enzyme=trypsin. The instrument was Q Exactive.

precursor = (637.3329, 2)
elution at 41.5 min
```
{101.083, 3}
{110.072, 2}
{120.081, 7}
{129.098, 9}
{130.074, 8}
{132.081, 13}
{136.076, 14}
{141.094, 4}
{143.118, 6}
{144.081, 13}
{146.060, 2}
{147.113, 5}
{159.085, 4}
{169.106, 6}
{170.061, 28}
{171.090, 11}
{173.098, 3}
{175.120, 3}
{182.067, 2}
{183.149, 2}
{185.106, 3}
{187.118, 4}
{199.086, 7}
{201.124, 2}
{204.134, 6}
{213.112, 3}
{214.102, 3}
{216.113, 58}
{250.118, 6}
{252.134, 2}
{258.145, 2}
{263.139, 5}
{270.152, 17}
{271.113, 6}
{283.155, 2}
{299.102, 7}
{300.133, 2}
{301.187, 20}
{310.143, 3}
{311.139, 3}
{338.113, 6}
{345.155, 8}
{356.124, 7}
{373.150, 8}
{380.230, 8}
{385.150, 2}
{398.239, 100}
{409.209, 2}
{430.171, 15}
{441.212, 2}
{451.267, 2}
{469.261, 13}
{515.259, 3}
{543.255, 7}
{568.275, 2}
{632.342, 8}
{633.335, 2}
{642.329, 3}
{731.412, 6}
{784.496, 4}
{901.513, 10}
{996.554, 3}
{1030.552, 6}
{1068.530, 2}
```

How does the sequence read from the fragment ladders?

The precursor m/z of 637.3329 at charge 2+ translates to a neutral mass of 1272.651 Da.

From a start of water plus a proton (19.018), the y ions read from the C-terminal end:
y1 147.113: +128.095 = K
y2 204.134: +57.021 = G
y3 301.187: +97.053 = P
y4 398.239: +97.052 = P
y6 632.342: +234.103 = a gap consistent with A + Y, or F + S, or H + P
y7 731.412: +99.070 = V
y9 901.513: +170.101 = a gap consistent with A + V, or G + L/I
y10 1030.552: +129.039 = E
Mass difference, last y ion to MH+: 243.11 = W with the terminal +57.02

b ions read from the N-terminal end; the starting point is a proton (1.007):
b2 373.150: +372.143 = a mass that would fit W + W
b3 430.171: +57.021 = G
b4 543.255: +113.084 = L/I
b5 642.329: +99.074 = V

These steps get as far as (+57.02)-WEGLV[gap 234.103]PPGK, leaving the gaps open. Mass does not tell L from I, so L stands for either.

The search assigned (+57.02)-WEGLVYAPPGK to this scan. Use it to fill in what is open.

234.103 Da is YA, whose residues add up to 234.100.
Its calculated mass is 1272.650 Da, and the precursor gives 1272.651.

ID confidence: 0.90
Fragment matches:
mz,ion
398.239,y4
216.113,a1
301.187,y3
430.171,b3
136.076,immonium Y
901.513,y9
380.230,y4-H2O
373.150,b2
632.342,y6
345.155,a2
543.255,b4
731.412,y7
204.134,y2
1030.552,y10
147.113,y1
263.139,VY internal
642.329,b5
515.259,a4
252.134,PPG internal